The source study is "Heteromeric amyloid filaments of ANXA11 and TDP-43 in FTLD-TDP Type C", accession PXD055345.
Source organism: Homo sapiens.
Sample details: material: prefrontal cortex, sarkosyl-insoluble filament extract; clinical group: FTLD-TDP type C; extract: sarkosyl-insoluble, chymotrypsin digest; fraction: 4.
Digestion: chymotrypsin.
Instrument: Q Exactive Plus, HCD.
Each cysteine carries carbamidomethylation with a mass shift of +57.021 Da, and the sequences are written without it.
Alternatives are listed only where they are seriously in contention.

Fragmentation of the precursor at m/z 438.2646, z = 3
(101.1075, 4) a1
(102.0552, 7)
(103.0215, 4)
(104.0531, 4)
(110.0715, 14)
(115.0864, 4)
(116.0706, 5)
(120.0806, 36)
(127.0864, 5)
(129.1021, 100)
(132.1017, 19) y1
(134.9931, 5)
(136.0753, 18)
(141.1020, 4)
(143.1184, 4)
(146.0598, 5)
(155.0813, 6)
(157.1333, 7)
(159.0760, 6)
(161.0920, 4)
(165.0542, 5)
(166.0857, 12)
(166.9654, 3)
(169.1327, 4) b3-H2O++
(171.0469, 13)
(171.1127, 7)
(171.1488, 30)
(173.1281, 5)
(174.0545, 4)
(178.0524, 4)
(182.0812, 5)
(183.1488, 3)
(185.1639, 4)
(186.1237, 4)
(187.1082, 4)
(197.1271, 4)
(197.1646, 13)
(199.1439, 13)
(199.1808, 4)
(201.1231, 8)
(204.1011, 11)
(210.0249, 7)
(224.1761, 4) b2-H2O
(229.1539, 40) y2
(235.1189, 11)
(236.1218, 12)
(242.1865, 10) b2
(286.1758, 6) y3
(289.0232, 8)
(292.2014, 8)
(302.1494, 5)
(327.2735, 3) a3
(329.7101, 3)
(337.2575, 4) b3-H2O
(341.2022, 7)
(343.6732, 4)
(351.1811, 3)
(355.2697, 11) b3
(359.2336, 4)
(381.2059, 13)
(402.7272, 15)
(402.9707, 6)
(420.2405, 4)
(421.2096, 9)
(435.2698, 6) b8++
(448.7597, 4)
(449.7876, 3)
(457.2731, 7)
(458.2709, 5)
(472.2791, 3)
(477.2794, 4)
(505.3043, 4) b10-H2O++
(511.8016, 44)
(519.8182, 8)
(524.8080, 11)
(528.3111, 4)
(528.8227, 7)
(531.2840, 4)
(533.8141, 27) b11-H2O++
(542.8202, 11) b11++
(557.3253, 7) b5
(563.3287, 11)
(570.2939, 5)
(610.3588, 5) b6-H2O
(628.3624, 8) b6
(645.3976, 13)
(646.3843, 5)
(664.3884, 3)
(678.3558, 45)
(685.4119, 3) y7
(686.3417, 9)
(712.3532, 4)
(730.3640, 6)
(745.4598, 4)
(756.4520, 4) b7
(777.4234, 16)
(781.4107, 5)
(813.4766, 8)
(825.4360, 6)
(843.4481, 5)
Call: KILSDAKLGTGPL
Estimated confidence: firm
PTMs: none; Chemical formula: C59H105N15O18; Precursor error: -3.2 ppm; Matched intensity: 19%; Backbone bonds with an ion: 9 of 12; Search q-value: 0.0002; Protein match: P2Y purinoceptor 12 (P2RY12, Q9H244); Location: 80-92; Residues the ladder does not order: K1-I2, S4-D5, G9-T10